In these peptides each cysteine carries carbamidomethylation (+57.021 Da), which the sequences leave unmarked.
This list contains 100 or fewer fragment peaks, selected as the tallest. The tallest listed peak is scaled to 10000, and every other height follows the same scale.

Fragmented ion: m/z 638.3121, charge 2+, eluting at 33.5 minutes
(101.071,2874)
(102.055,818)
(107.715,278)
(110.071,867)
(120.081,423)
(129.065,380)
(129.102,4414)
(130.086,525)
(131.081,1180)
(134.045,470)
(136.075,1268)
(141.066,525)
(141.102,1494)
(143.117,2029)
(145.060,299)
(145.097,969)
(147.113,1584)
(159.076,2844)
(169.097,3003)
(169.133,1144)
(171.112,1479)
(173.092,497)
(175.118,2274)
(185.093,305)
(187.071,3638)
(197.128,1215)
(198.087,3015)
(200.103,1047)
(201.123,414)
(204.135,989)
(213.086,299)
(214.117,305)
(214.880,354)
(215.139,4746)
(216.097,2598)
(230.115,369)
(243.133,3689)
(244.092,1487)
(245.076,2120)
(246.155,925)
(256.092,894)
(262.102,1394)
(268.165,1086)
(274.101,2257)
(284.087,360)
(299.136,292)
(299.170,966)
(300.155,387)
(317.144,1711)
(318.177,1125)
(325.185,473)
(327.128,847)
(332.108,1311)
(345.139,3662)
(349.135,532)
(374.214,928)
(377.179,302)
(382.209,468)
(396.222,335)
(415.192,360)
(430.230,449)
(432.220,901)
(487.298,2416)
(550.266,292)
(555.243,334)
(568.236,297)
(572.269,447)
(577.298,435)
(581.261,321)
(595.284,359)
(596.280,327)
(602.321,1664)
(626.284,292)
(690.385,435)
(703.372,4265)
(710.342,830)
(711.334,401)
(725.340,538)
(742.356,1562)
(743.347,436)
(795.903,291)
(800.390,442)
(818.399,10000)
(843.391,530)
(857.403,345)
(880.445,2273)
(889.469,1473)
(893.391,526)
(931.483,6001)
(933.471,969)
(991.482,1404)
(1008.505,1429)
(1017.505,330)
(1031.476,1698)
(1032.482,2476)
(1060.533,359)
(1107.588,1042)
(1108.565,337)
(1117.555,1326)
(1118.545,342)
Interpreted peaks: 175.118 -> y1, 246.155 -> y2, 374.214 -> y3, 487.298 -> y4, 602.321 -> y5, 703.372 -> y6, 818.399 -> y7, 931.483 -> y8, 1060.533 -> y9, 1117.555 -> y10, 159.076 -> b2, 216.097 -> b3, 345.139 -> b4, 800.390 -> y7-H2O, 550.266 -> y10-H2O++, 141.066 -> b2-H2O, 198.087 -> b3-H2O, 327.128 -> b4-H2O, 555.243 -> b6-H2O, 131.081 -> a2, 317.144 -> a4, 256.092 -> internal SGE-H2O, 274.101 -> internal SGE, 300.155 -> internal GEI, 332.108 -> internal DTD, 101.071 -> immonium Q, 102.055 -> immonium E
Call: ASGEIDTDIQAR [99%]
Modifications: none; Calculated monoisotopic mass: 1274.6103 Da; Matched intensity: 43%; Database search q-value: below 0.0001; Protein match: FYVE-type domain-containing protein (100123802, A0A7M7G8V6); Protein positions: 190-201; Taxon: Nasonia vitripennis; Measured neutral mass: 1274.610 Da; Order taken from the database: A1-S2
Likely co-fragmented peptide: APVQGLTQYNGK, charge 2, m/z 638.34; its peaks: 147.113 -> y1, 169.097 -> b2, 204.135 -> y2, 268.165 -> b3, 318.177 -> y3, 396.222 -> b4, 710.342 -> y6, 880.445 -> y8, 1008.505 -> y9

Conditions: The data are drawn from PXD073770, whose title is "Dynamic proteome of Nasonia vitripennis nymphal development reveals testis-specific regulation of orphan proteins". In terms of species, the sample is from Nasonia vitripennis. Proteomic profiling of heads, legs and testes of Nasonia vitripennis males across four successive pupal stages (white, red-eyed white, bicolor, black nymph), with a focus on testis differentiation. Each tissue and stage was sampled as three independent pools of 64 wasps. Proteins were proteolysed with trypsin. Acquisition instrument: Q Exactive HF.